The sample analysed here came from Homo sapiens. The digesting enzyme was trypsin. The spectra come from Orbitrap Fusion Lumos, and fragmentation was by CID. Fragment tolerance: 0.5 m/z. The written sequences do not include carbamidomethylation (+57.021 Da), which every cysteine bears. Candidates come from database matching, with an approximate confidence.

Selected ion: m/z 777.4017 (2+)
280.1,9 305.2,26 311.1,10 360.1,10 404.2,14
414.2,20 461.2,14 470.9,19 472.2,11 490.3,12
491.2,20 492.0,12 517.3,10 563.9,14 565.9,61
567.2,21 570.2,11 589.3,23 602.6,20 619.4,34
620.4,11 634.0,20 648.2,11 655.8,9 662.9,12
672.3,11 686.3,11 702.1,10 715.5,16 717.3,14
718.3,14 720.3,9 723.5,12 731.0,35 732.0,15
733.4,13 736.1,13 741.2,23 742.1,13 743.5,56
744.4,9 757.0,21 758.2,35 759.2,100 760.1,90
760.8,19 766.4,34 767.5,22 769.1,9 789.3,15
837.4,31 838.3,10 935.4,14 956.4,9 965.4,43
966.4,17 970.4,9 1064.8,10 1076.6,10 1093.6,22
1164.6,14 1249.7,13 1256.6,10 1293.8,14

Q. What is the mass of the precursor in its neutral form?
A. 1552.789 Da; that is (m/z − 1.00728) times 2.

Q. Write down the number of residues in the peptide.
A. Length: 14 residues.

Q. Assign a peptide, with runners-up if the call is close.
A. FLEAQQAFQSVGTK (0.99)

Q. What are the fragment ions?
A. y9 965.4, y6 619.4, y7 766.4, y8 837.4, y3 305.2, b5 589.3, y10 1093.6, y7 isotope 767.5, y5 491.2, y9 isotope 966.4, y4 404.2, b6 717.3, b4 461.2, y11 1164.6, y12 1293.8, b8 935.4, b11 1249.7, y6 isotope 620.4, y8 isotope 838.3, y10-NH3 1076.6

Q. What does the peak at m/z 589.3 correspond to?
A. The m/z 589.3 peak is b5, meaning the first 5 residues (FLEAQ), charge 1+.